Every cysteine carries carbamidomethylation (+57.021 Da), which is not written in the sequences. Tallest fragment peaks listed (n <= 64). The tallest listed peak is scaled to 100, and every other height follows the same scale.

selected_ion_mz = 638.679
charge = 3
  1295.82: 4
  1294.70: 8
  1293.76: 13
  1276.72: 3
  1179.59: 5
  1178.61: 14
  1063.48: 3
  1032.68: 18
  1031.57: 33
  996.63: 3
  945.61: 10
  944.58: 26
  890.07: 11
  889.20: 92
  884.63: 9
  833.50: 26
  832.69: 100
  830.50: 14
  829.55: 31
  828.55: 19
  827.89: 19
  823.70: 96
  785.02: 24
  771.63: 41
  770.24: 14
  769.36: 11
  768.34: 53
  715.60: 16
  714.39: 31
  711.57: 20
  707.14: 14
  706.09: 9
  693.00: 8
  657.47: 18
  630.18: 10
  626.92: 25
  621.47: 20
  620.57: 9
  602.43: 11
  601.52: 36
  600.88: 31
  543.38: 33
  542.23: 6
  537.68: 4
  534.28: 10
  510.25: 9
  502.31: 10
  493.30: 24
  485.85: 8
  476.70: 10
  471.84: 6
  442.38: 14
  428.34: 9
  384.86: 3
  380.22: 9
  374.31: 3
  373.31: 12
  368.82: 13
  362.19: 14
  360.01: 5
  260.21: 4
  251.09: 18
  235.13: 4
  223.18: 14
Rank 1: HIEIKDFSDDIVELLK - high
Modified residues: none; Share of listed intensity explained: 80%; Bonds covered: 15 of 15; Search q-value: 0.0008; Protein: Hydrolase (NWMN_0584, A0A0H3K7C3); Protein's organism: Staphylococcus aureus; Order taken from the database: none
Annotation: a2 223.18, b2 251.09, y2 260.21, b3-H2O 362.19, b6²⁺ 368.82, y3 373.31, y3+i 374.31, b3 380.22, b7²⁺ 442.38, b12³⁺ 471.84, b8²⁺ 485.85, b4 493.30, y4 502.31, b9-H2O²⁺ 534.28, b9²⁺ 543.38, b10²⁺ 600.88, y5 601.52, y5+i 602.43, b5 621.47, b11²⁺ 657.47, b12²⁺ 707.14, y12²⁺ 711.57, y6 714.39, y13²⁺ 768.34, b13²⁺ 771.63, y14-H2O²⁺ 823.70, b14²⁺ 827.89, y7 829.55, y7+i 830.50, y14²⁺ 832.69, b15²⁺ 884.63, y15²⁺ 889.20, y8 944.58, y8+i 945.61, y9 1031.57, y9+i 1032.68, y10 1178.61, y10+i 1179.59, y11-NH3 1276.72, y11 1293.76, y11+i 1294.70

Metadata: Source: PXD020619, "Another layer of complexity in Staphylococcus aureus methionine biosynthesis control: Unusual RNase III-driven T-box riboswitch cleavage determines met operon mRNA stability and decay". Species of origin: Staphylococcus aureus subsp. aureus str. Newman. Experimental condition: strain: Newman; material: cells; medium: chemically defined medium without methionine; treatment: methionine addition after methionine deprivation; dose: 10 mM methionine. The protease used was trypsin. Fragments were measured at unit resolution, so match them within 0.5 m/z.